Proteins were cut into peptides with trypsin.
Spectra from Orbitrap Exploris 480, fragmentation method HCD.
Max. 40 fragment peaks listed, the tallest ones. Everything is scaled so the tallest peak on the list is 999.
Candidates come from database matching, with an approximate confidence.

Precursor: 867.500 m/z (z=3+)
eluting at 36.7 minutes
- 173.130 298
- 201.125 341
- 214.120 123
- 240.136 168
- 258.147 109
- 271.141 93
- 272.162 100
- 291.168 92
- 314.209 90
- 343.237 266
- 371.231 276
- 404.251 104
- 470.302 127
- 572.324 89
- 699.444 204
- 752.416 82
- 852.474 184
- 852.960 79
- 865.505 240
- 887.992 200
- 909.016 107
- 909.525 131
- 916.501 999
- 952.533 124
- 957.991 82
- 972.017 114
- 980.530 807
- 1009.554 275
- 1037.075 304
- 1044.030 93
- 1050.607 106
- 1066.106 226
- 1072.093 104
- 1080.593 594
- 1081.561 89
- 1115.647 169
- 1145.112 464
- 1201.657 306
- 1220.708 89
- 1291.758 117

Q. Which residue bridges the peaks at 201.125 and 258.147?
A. The difference is 57.022, which corresponds to glycine (G), residue mass 57.021.

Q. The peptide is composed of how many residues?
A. Number of residues: 26.

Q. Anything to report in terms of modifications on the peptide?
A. Modifications to report: none.

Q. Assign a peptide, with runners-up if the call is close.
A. VTGIVINSSPVEIAGLHVDPVVLGSK [high]

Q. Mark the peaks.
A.
173.130,a2
201.125,b2
240.136,b3-H2O
258.147,b3
272.162,internal TGI
291.168,y3
343.237,a4
371.231,b4
404.251,y4
470.302,b5
699.444,y7
865.505,y17 2+
909.016,y18 2+
909.525,y18 2+ iso1
952.533,y19 2+
1009.554,y20 2+
1050.607,y10
1066.106,y21 2+
1115.647,y22 2+
1220.708,y12
1291.758,y13

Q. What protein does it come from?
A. Thiamine thiazole synthase (thi4, A0A4P6HJW4, Solidesulfovibrio carbinolicus), residues 141 to 166.